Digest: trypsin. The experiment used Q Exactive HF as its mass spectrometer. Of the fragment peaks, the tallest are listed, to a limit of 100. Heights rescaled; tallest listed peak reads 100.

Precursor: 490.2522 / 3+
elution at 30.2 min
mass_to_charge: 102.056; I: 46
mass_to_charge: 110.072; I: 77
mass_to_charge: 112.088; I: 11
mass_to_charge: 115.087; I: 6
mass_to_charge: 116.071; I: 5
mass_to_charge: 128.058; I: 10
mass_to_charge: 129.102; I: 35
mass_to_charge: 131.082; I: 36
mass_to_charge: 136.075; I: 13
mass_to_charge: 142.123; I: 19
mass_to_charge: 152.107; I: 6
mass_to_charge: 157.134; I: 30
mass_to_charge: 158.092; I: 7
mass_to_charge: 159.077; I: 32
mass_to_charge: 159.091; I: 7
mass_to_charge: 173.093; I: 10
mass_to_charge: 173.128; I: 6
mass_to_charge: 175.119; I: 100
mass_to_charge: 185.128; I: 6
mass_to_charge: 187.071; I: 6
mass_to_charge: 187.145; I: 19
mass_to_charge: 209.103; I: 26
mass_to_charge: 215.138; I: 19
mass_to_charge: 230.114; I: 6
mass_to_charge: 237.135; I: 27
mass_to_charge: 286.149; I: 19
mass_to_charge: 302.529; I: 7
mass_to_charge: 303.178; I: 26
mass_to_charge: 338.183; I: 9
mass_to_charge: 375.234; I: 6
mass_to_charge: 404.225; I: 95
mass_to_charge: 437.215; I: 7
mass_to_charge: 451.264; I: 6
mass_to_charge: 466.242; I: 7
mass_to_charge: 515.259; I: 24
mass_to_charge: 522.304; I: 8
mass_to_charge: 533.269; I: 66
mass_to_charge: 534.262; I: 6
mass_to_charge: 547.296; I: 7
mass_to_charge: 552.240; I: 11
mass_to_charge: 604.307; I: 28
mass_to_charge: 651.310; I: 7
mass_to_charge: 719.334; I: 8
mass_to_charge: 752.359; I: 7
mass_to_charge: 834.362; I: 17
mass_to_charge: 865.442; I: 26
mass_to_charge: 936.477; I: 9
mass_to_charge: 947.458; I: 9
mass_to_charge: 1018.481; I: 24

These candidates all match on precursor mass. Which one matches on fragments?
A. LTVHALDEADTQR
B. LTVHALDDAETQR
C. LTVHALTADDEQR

B, that is, LTVHALDDAETQR. Count of matched b and y ions: 11 for A, 13 for B and 8 for C.

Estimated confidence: 0.99
Assigned peaks: immonium E = 102.056 | immonium H = 110.072 | immonium R-17 = 112.088 | int. AL-28 = 157.134 | y1-17 = 158.092 | int. DA-28 = 159.077 | y1 = 175.119 | int. AL = 185.128 | int. DA = 187.071 | a2 = 187.145 | int. HA = 209.103 | b2 = 215.138 | int. TQ = 230.114 | int. VH = 237.135 | y2-17 = 286.149 | y2 = 303.178 | int. TVH = 338.183 | y3 = 404.225 | int. HALD = 437.215 | b4 = 451.264 | y4-18 = 515.259 | b5 = 522.304 | y4 = 533.269 | y5 = 604.307 | y6 = 719.334 | y7 = 834.362 | b8 = 865.442 | b9 = 936.477 | y9 = 1018.481